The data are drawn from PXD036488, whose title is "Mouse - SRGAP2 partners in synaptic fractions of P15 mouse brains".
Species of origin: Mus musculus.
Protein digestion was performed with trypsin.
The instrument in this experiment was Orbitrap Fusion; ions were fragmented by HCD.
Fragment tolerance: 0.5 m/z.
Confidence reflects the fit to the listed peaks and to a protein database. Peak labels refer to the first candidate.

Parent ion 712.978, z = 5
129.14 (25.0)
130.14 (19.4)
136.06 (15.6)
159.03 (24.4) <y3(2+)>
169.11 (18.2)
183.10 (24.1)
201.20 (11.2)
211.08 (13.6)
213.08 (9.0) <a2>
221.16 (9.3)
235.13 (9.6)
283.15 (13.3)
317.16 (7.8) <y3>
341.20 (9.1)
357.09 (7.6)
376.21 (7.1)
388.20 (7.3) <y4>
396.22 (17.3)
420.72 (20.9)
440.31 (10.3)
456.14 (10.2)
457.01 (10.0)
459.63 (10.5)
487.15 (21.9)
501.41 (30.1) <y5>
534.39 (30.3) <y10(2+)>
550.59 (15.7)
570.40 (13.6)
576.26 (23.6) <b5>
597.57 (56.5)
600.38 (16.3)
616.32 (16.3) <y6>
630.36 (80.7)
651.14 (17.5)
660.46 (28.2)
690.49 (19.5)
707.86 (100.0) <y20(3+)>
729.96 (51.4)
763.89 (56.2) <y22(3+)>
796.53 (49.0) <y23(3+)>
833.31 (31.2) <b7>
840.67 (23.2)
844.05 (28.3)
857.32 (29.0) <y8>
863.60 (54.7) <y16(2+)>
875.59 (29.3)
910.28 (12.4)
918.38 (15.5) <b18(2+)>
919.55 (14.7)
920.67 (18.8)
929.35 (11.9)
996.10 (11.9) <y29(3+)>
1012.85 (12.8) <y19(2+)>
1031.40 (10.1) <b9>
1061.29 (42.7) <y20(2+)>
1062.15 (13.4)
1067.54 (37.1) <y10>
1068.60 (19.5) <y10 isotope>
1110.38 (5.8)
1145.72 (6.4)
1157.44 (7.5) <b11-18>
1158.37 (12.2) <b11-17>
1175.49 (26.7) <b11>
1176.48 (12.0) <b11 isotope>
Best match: (pyro)-QESFTKEPTSGPPAPGKLPHISSHPLLQDLAAAR, probability 0.90
Mods: cyclisation to pyroglutamate on the N-terminus | Formula: C159H250N44O49 | Share of listed intensity explained: 48% | Bond coverage: 14 of 33 | Residues the ladder does not order: Q1-T5, K6-E7, P8-T9, S10-G11, P13-A14, G16-L18, P19-H24, P25-L26, L27-Q28, A32-R34